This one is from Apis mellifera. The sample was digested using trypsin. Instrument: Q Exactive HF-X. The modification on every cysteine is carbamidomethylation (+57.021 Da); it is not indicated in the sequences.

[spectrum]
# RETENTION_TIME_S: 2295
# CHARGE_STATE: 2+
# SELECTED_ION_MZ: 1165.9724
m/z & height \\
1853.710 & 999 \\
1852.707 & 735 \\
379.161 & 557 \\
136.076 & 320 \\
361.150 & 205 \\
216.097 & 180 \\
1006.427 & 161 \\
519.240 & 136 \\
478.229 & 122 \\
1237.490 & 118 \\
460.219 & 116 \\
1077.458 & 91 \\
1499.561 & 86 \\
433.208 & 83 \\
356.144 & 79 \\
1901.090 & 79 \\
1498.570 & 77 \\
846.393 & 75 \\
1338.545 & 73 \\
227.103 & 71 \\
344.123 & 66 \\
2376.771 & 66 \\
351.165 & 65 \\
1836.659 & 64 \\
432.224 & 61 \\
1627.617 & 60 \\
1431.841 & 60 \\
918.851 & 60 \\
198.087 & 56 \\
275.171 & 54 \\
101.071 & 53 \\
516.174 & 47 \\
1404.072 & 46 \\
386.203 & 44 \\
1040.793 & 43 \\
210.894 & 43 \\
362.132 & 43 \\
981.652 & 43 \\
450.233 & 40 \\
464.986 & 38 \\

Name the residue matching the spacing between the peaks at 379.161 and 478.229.
The peaks are 99.068 apart, matching valine (V) with residue mass 99.068.

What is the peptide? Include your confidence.
1. QSYVPEECTCACNNVDEQK (confidence 0.99)

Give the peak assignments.
101.071 = a1 | 136.076 = imm(Y) | 198.087 = b2-H2O | 216.097 = b2 | 227.103 = PE internal | 275.171 = y2 | 351.165 = a3 | 356.144 = PEE internal | 361.150 = b3-H2O | 362.132 = b3-NH3 | 379.161 = b3 | 386.203 = y3-H2O | 450.233 = a4 | 460.219 = b4-H2O | 478.229 = b4 | 516.174 = PEEC internal | 519.240 = y4 | 846.393 = y7 | 918.851 = y15-NH3^2 | 1006.427 = y8 | 1077.458 = y9 | 1237.490 = y10 | 1338.545 = y11 | 1498.570 = y12 | 1499.561 = y12+i | 1627.617 = y13 | 1853.710 = y15

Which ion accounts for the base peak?
The ion observed at m/z 1853.710 is y15. It represents the last 15 residues (PEECTCACNNVDEQK), charge 1+.

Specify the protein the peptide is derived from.
Uncharacterized protein LOC408666 (408666, A0A7M7M3X6), residues 212 to 230.

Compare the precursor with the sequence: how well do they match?
The error is +2.3 ppm relative to the theoretical m/z of 1165.9698.